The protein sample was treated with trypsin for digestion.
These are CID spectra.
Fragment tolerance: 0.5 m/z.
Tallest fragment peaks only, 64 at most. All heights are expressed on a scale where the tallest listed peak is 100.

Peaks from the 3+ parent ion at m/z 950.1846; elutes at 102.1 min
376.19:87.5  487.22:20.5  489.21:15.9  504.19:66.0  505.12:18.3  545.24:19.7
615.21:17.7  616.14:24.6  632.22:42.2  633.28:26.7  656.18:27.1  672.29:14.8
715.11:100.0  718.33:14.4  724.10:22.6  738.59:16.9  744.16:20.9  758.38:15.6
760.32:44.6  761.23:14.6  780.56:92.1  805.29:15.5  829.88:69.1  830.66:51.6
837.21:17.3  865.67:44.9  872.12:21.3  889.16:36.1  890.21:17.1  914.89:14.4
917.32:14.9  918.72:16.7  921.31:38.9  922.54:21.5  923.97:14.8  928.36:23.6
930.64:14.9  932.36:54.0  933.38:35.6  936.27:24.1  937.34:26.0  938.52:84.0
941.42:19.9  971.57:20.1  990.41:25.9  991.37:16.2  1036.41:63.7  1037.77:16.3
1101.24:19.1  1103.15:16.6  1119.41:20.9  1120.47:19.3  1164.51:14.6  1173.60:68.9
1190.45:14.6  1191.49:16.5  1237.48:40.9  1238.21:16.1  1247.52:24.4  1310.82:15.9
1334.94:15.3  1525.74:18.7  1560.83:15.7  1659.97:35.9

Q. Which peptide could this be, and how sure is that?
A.
#1 [TMT6plex]-TDVATGFDPLSLLVAETEQQQK[TMT6plex] - 0.99

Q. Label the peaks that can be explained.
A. 376.19 y1; 504.19 y2; 632.22 y3; 760.32 y4; 990.41 y6; 1119.41 y7; 1190.45 y8; 758.38 y11(2+); 545.24 b3; 616.14 b4; 921.31 b7; 1036.41 b8; 724.10 b12(2+); 780.56 b13(2+); 829.88 b14(2+); 865.67 b15(2+); 1173.60 b20(2+); 1237.48 b21(2+); 487.22 y2-NH3; 615.21 y3-NH3; 971.57 b17-H2O(2+); 505.12 y2+i; 761.23 y4+i; 991.37 y6+i

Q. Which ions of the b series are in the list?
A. b3, b4, b7, b8, b12, b13, b14, b15, b20 and b21.